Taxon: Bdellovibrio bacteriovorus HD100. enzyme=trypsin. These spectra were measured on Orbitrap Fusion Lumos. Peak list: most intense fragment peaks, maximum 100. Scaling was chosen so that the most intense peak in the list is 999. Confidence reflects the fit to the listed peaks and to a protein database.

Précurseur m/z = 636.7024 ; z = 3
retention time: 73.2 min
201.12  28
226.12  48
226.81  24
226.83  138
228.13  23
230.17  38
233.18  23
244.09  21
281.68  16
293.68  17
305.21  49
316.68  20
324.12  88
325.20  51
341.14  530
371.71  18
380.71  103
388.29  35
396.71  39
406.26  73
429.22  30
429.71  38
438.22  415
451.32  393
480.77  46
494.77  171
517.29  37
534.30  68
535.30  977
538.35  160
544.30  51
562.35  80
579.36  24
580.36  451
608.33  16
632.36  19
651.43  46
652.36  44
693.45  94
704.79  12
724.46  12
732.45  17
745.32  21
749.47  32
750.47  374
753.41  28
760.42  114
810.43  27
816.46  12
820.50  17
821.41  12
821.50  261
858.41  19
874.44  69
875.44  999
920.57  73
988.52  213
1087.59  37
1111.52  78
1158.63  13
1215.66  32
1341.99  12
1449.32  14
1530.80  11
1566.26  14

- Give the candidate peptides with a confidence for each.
  - [TMTpro]-TEPQDIVAGLEK[TMTpro] (confident)

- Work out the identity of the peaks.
  226.12 -> internal-PQ, 228.13 -> internal-VAG, 244.09 -> internal-QD, 281.68 -> y2-H2O^2, 305.21 -> intact tag, 341.14 -> internal-PQD, 406.26 -> b1, 451.32 -> y1, 517.29 -> b2-H2O, 535.30 -> b2, 562.35 -> y2-H2O, 580.36 -> y2, 632.36 -> b3, 693.45 -> y3, 732.45 -> y4-H2O, 750.47 -> y4, 760.42 -> b4, 821.50 -> y5, 858.41 -> b5-NH3, 875.44 -> b5, 920.57 -> y6, 988.52 -> b6, 1087.59 -> b7, 1158.63 -> b8, 1215.66 -> b9

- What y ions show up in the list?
  y1, y2, y3, y4, y5 and y6.

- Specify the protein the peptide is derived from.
  DNA-binding response regulator PhoB (phoB, Q6MP48), residues 78 to 89.